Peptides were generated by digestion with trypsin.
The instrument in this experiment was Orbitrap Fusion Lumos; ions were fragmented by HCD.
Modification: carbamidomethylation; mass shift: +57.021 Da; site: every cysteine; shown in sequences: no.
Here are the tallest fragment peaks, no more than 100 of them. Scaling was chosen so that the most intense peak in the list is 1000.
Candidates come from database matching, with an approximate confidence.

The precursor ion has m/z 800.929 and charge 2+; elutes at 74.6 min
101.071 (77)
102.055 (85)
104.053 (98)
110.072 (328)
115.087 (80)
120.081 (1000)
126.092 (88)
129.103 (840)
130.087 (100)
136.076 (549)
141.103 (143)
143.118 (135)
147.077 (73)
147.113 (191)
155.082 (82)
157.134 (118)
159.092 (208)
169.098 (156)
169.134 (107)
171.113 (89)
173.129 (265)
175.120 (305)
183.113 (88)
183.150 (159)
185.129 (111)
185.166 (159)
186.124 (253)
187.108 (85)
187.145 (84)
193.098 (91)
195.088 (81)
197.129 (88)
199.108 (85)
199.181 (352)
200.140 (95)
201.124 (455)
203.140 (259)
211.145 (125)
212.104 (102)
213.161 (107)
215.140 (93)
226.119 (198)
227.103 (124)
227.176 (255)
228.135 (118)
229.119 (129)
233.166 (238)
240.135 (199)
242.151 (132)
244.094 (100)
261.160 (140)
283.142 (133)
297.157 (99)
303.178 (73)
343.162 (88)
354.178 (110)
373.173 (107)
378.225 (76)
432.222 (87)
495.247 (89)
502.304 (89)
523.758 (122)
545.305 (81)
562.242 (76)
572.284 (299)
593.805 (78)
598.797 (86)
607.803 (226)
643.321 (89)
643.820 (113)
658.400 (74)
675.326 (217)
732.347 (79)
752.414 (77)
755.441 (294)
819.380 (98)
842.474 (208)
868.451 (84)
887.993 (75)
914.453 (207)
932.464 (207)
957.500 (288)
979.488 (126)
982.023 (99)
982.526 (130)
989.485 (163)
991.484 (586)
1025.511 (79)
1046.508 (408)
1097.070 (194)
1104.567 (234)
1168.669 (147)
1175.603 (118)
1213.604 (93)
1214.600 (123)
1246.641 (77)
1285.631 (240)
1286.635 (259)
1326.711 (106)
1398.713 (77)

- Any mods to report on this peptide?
  No, nothing to report.

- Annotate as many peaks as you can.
  203.140 -> y2 +LA; 195.088 -> b2 +HG; 562.242 -> b5 +GFY; 675.326 -> b6 +L; 732.347 -> b7 +G; 819.380 -> b8 +S; 932.464 -> b9 +I; 989.485 -> b10 +G; 495.247 -> b10^2; 1046.508 -> b11 +G; 523.758 -> b11^2; 572.284 -> b12^2 +P; 1214.600 -> b13 +A; 607.803 -> b13^2; 1285.631 -> b14 +A; 643.321 -> b14^2; 1398.713 -> b15 +I; 185.129 -> y2-H2O; 914.453 -> b9-H2O; 598.797 -> b13-H2O^2; 212.104 -> int GGP; 226.119 -> int GPA; 228.135 -> int IGG; 240.135 -> int PAA; 283.142 -> int GGPA; 297.157 -> int GPAA; 110.072 -> Imm-H; 120.081 -> Imm-F; 136.076 -> Imm-Y; 643.820 -> b14^2+i; 1286.635 -> b14+i

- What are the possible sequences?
  HGGFYLGSIGGPAAILA
Probability: 99%

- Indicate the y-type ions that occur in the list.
  y2.

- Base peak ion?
  What appears at m/z 120.081 is Imm-F, namely the immonium ion of phenylalanine.

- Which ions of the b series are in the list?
  b2, b5, b6, b7, b8, b9, b10, b11, b12, b13, b14 and b15.

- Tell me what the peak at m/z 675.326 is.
  The signal at m/z 675.326 corresponds to b6, namely the first 6 residues (HGGFYL), charge 1+.